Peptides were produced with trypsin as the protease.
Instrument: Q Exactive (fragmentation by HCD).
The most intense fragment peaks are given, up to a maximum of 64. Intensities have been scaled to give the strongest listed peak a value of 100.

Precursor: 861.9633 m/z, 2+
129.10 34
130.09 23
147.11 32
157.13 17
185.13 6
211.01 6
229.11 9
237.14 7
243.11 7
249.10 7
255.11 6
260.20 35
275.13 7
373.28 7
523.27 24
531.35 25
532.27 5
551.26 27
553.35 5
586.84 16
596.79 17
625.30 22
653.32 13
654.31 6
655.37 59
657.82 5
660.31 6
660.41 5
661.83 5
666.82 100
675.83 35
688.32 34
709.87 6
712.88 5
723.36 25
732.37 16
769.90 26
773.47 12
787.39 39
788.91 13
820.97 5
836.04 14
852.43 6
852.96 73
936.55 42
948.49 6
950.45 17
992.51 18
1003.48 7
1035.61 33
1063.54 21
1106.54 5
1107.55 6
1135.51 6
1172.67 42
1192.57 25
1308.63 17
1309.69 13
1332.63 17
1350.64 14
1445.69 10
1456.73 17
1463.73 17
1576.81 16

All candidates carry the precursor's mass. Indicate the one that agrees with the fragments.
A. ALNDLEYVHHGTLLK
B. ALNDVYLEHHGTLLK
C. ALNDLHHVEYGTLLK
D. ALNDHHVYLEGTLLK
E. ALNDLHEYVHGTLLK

Option: D; peptide: ALNDHHVYLEGTLLK.

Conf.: confident, 99%
Fragment assignments: y1 +K = 147.11 | y2 +L = 260.20 | y3 +L = 373.28 | y5 +GT = 531.35 | y7 +LE = 773.47 | y8 +Y = 936.55 | y9 +V = 1035.61 | y10 +H = 1172.67 | y10++ = 586.84 | y11++ +H = 655.37 | y12++ +D = 712.88 | y13++ +N = 769.90 | b2 +AL = 185.13 | b5 +NDH = 551.26 | b6 +H = 688.32 | b7 +V = 787.39 | b8 +Y = 950.45 | b9 +L = 1063.54 | b9++ = 532.27 | b10 +E = 1192.57 | b10++ = 596.79 | b11++ +G = 625.30 | b12 +T = 1350.64 | b12++ = 675.83 | b13 +L = 1463.73 | b13++ = 732.37 | b14 +L = 1576.81 | b14++ = 788.91 | y1-H2O = 129.10 | y1-NH3 = 130.09 | b9-H2O++ = 523.27 | b12-H2O = 1332.63 | b12-H2O++ = 666.82 | b13-H2O++ = 723.36 | a2 = 157.13 | precursor-H2O++ = 852.96 | internal-HV = 237.14 | internal-HH = 275.13